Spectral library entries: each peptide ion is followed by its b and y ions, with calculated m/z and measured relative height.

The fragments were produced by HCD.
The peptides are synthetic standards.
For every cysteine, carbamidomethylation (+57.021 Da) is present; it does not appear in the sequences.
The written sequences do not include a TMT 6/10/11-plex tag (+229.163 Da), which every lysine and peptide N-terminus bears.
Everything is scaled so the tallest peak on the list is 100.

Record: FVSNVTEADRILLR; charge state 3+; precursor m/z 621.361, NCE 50
(175.119 100.0) y1
(288.203 11.0) y2
(335.740 11.0) y5^2+
(377.239 82.0) b1
(401.287 20.0) y3
(428.772 3.0) y7^2+
(476.307 53.0) b2
(514.371 24.0) y4
(563.339 49.0) b3
(670.472 3.0) y5
(674.857 2.0) b10^2+
(677.382 56.0) b4
(776.450 8.0) b5
(877.498 2.0) b6
(1006.541 2.0) b7
(1192.605 2.0) b9

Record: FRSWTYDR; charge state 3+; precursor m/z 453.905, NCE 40
(175.119 100.0) y1
(227.108 3.0) y3^2+
(267.173 17.0) b2^2+
(290.146 9.0) y2
(310.690 4.0) b3^2+
(377.239 12.0) b1
(403.729 3.0) b4^2+
(453.209 25.0) y3
(454.253 9.0) b5^2+
(492.238 2.0) y7^2+
(554.257 36.0) y4
(593.298 8.0) b7^2+
(620.372 2.0) b3
(740.336 10.0) y5
(827.368 15.0) y6

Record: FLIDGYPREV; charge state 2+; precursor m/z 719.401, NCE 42
(118.086 1.0) y1
(377.239 66.0) b1
(403.230 2.0) y3
(490.323 47.0) b2
(500.283 22.0) y4
(596.340 4.0) b8^2+
(603.407 16.0) b3
(663.346 4.0) y5
(718.434 42.0) b4
(720.367 100.0) y6
(775.455 34.0) b5
(835.394 7.0) y7
(938.518 12.0) b6
(948.479 7.0) y8
(1035.571 1.0) b7
(1061.563 8.0) y9

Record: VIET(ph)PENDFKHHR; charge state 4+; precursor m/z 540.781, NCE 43
(175.119 61.0) y1
(225.122 3.0) y3^2+
(312.178 18.0) y2
(318.526 2.0) y5^3+
(329.239 100.0) b1
(403.751 6.0) y4^2+
(442.323 92.0) b2
(449.237 12.0) y3
(477.285 40.0) y5^2+
(534.799 12.0) y6^2+
(571.365 35.0) b3
(591.820 31.0) y7^2+
(656.341 25.0) y8^2+
(704.868 14.0) y9^2+

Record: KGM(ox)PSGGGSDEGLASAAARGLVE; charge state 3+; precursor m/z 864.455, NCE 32
(148.060 11.0) y1
(247.129 16.0) y2
(294.218 7.0) b1^2+
(396.246 36.0) b3^2+
(444.772 5.0) b4^2+
(488.289 28.0) b5^2+
(516.799 21.0) b6^2+
(545.310 16.0) b7^2+
(573.336 7.0) y5
(573.821 14.0) b8^2+
(587.428 12.0) b1
(617.337 14.0) b9^2+
(644.373 13.0) y6
(674.850 95.0) b10^2+
(715.410 32.0) y7
(739.372 54.0) b11^2+
(767.882 54.0) b12^2+
(786.447 33.0) y8
(791.485 16.0) b3
(824.424 69.0) b13^2+
(859.943 38.0) b14^2+
(873.479 100.0) y9
(900.940 18.0) y20^2+
(903.459 22.0) b15^2+
(944.516 94.0) y10
(1057.600 13.0) y11
(1114.621 58.0) y12
(1173.118 10.0) b21^2+
(1243.664 52.0) y13
(1358.691 6.0) y14
(1616.787 9.0) y18

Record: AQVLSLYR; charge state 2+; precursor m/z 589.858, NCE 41
(175.119 100.0) y1
(301.207 30.0) b1
(338.182 9.0) y2
(429.266 65.0) b2
(451.266 7.0) y3
(528.334 69.0) b3
(538.298 13.0) y4
(641.418 44.0) b4
(651.382 14.0) y5
(728.450 68.0) b5
(750.451 12.0) y6
(841.534 13.0) b6
(878.509 15.0) y7

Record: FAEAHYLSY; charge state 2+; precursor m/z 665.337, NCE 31
(182.081 2.0) y1
(269.113 6.0) y2
(377.239 2.0) b1
(393.211 100.0) b5^2+
(448.276 2.0) b2
(474.742 39.0) b6^2+
(531.284 11.0) b7^2+
(574.801 7.0) b8^2+
(577.318 15.0) b3
(648.355 65.0) b4
(785.414 26.0) b5
(948.478 3.0) b6

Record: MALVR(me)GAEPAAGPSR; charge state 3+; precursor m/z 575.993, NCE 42
(175.119 65.0) y1
(328.180 11.0) y7^2+
(359.204 17.0) y3
(361.211 13.0) b1
(407.762 8.0) b5^2+
(416.225 21.0) y4
(432.248 41.0) b2
(471.791 8.0) b7^2+
(487.262 31.0) y5
(536.313 48.0) b8^2+
(545.332 65.0) b3
(558.299 26.0) y6
(584.839 15.0) b9^2+
(620.358 58.0) b10^2+
(644.400 27.0) b4
(647.865 15.0) y13^2+
(655.352 100.0) y7
(655.876 29.0) b11^2+
(683.383 18.0) y14^2+
(684.387 64.0) b12^2+
(776.429 10.0) b14^2+
(855.432 15.0) y9
(912.453 46.0) y10

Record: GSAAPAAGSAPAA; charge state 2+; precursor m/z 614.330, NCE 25
(161.092 1.0) y2
(258.145 100.0) y3
(329.182 6.0) y4
(516.298 8.0) b4
(544.273 1.0) y7
(684.388 7.0) b6
(755.425 6.0) b7
(812.446 3.0) b8
(899.478 11.0) b9
(970.516 83.0) b10

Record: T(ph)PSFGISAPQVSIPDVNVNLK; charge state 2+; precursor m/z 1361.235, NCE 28
(376.276 14.0) y1
(411.184 100.0) b1
(489.360 8.0) y2
(603.403 18.0) y3
(742.337 8.0) b4
(816.514 14.0) y5
(912.443 21.0) b6
(915.582 22.0) y6
(1070.512 29.0) b8
(1127.662 98.0) y8
(1156.147 24.0) y20^2+
(1240.746 9.0) y9
(1327.778 28.0) y10
(1394.692 15.0) b11
(1594.808 14.0) b13
(1651.958 43.0) y13
(1722.995 7.0) y14
(1806.888 8.0) b15
(1810.027 10.0) y15
(1980.133 8.0) y17

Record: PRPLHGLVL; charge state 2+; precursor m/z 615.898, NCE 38
(132.102 1.0) y1
(231.170 6.0) y2
(344.254 10.0) y3
(347.234 3.0) b4^2+
(401.276 1.0) y4
(415.764 26.0) b5^2+
(444.274 100.0) b6^2+
(500.816 94.0) b7^2+
(538.335 4.0) y5
(550.351 33.0) b8^2+
(693.461 5.0) b4
(830.520 4.0) b5
(887.541 2.0) b6
(1000.625 2.0) b7

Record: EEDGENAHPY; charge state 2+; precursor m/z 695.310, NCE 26
(182.081 2.0) y1
(279.134 58.0) y2
(416.193 7.0) y3
(488.255 4.0) b2
(556.246 100.0) b8^2+
(603.282 15.0) b3
(604.773 6.0) b9^2+
(787.337 7.0) y7
(789.346 10.0) b5
(903.389 13.0) b6
(974.426 80.0) b7
(1111.485 84.0) b8

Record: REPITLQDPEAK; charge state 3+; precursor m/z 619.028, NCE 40
(193.639 4.0) b1^2+
(258.161 8.0) b2^2+
(306.687 7.0) b3^2+
(337.208 13.0) y4^2+
(363.229 9.0) b4^2+
(376.276 34.0) y1
(386.271 14.0) b1
(413.753 27.0) b5^2+
(447.313 67.0) y2
(470.295 16.0) b6^2+
(515.314 9.0) b2
(534.324 17.0) b7^2+
(576.355 34.0) y3
(591.838 45.0) b8^2+
(612.367 2.0) b3
(640.364 1.0) b9^2+
(673.408 100.0) y4
(704.885 2.0) b10^2+
(725.451 5.0) b4
(788.435 9.0) y5
(826.498 10.0) b5
(916.494 2.0) y6
(939.582 7.0) b6
(1029.578 2.0) y7
(1067.641 3.0) b7
(1182.668 10.0) b8

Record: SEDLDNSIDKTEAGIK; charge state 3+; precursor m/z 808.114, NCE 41
(317.202 20.0) b1
(376.276 87.0) y1
(446.245 24.0) b2
(489.360 10.0) y2
(546.381 38.0) y3
(561.272 100.0) b3
(602.887 79.0) y7^2+
(617.418 46.0) y4
(660.400 12.0) y8^2+
(674.356 15.0) b4
(746.461 23.0) y5
(760.458 6.0) y10^2+
(788.417 14.0) b10^2+
(789.383 66.0) b5
(817.480 28.0) y11^2+
(838.941 4.0) b11^2+
(847.509 22.0) y6
(903.462 38.0) b12^2+
(931.535 12.0) y13^2+
(967.491 15.0) b14^2+
(990.458 19.0) b7
(1024.033 4.0) b15^2+
(1103.542 4.0) b8
(1218.569 39.0) b9
(1319.793 5.0) y8